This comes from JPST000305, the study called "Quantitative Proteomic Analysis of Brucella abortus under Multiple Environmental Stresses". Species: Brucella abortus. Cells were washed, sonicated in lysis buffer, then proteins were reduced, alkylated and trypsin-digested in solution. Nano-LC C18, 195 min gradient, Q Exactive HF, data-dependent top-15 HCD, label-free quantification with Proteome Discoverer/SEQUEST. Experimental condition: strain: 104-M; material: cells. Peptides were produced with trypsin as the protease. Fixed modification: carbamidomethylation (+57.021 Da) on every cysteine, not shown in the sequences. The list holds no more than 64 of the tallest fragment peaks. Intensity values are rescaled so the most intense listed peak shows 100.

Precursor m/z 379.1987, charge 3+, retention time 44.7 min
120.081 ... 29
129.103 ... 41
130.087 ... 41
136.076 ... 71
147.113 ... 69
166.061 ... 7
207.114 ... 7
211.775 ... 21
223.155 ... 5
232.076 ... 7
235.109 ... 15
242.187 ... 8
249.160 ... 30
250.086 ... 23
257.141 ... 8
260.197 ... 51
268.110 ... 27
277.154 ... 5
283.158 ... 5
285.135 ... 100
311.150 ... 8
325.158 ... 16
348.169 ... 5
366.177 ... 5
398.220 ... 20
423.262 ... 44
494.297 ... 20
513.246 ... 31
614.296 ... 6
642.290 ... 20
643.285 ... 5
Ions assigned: 147.113 -> y1+ +K, 260.197 -> y2+ +L, 423.262 -> y3+ +Y, 494.297 -> y4+ +A, 285.135 -> b2+ +FH, 398.220 -> b3+ +I, 513.246 -> b4+ +D, 642.290 -> b5+ +E, 129.103 -> y1-H2O+, 130.087 -> y1-NH3+, 242.187 -> y2-H2O+, 257.141 -> a2+, 614.296 -> a5+, 207.114 -> int. AY-CO, 235.109 -> int. AY, 249.160 -> int. YL-CO, 277.154 -> int. YL, 366.177 -> int. HID, 120.081 -> F immonium, 136.076 -> Y immonium
Best candidate: FHIDEAYLK - 0.99
Molecular formula: C54H78N12O15; Share of listed intensity explained: 83%; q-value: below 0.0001; Source protein: L,D-TPase catalytic domain-containing protein (BruAb1_1841, Q57B29); Position in protein: 237-245; Measured neutral mass: 1134.574 Da; Order taken from the database: F1-H2